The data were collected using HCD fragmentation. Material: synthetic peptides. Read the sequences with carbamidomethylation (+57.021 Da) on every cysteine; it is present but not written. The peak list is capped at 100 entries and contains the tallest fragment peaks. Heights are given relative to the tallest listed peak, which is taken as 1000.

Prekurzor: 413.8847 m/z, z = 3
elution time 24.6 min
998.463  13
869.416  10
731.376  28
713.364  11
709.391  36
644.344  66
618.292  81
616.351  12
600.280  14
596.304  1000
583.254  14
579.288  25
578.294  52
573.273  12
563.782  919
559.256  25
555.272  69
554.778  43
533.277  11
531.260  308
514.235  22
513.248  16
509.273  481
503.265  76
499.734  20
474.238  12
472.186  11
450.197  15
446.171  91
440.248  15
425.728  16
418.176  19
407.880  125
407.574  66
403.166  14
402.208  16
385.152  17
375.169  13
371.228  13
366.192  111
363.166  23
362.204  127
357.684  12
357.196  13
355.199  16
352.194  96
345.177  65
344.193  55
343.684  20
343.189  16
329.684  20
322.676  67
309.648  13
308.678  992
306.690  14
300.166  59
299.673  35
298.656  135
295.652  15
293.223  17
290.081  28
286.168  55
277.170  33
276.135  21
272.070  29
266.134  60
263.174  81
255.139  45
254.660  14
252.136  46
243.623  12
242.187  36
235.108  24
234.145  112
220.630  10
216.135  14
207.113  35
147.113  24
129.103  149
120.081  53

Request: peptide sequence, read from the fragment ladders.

Converting the precursor at m/z 413.8847 (3+) to neutral mass gives 1238.632 Da.

y-ion ladder, read starting at the C-terminus, from H2O plus a proton (19.018):
y1 147.113: +128.095 = K
y2 234.145: +87.032 = S
y3 362.204: +128.059 = Q
y4 509.273: +147.069 = F
y5 596.304: +87.031 = S
y6 709.391: +113.087 = L/I
y7 869.416: +160.025 = C(+57.02)
y8 998.463: +129.047 = E
MH+ - last y ion: 241.18 = a gap that could be K + L/I

From the N-terminus, the b series, with one proton (1.007) as its origin:
b2 242.187: +241.180 = a gap that could be K + L/I
b3 371.228: +129.041 = E
b4 531.260: +160.032 = C(+57.02)
b5 644.344: +113.084 = L/I
b6 731.376: +87.032 = S

Result: <gap 241.180>ECLSFQSK, incomplete where a mass is shown. Each L may be isoleucine.

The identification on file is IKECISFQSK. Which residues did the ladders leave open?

Gap 241.180 -> IK (241.179)
Total: 1238.633 Da calculated, 1238.632 Da from the precursor.

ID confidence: confident, 99%
Interpreted peaks:
- Imm-F, 120.081
- y1-H2O+, 129.103
- y1+, 147.113
- int(SF-CO), 207.113
- y2-H2O+, 216.135
- y2+, 234.145
- int(SF), 235.108
- b2+, 242.187
- y4++, 255.139
- b4++, 266.134
- int(EC-H2O), 272.070
- int(FQ), 276.135
- int(EC), 290.081
- y5++, 298.656
- b5++, 322.676
- y3-H2O+, 344.193
- y3-NH3+, 345.177
- y6++, 355.199
- y3+, 362.204
- int(SFQ), 363.166
- b6++, 366.192
- b3+, 371.228
- int(ECI-H2O), 385.152
- int(ECI), 403.166
- parent-H2O+++, 407.880
- int(KEC), 418.176
- int(SFQS), 450.197
- y8++, 499.734
- a4+, 503.265
- y4+, 509.273
- b4-H2O+, 513.248
- b4-NH3+, 514.235
- b4+, 531.260
- y9-H2O++, 554.778
- y9-NH3++, 555.272
- y9++, 563.782
- y5-H2O+, 578.294
- y5+, 596.304
- a5+, 616.351
- b5+, 644.344
- y6+, 709.391
- b6-H2O+, 713.364
- b6+, 731.376
- y7+, 869.416
- y8+, 998.463